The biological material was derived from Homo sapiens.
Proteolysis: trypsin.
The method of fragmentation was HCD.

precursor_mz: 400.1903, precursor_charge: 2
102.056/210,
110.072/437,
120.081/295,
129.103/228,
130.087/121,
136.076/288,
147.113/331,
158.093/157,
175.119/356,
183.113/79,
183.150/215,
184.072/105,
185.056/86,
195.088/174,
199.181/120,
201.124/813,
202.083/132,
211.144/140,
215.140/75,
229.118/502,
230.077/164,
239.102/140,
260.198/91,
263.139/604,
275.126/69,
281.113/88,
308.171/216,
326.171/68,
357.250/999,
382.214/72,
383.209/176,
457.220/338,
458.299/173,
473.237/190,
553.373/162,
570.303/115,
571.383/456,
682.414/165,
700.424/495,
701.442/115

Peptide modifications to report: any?
Modifications to report: none.

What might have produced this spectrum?
#1 NDLGHPF | 90%

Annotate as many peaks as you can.
y2 263.139, y4 457.220, y5 570.303, b2 230.077, a2 202.083, int. LGH 308.171, imm H 110.072, imm F 120.081

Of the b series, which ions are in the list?
b2.

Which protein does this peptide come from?
Glycogen debranching enzyme (AGL, P35573), residues 950 to 956.

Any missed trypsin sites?
No site was missed.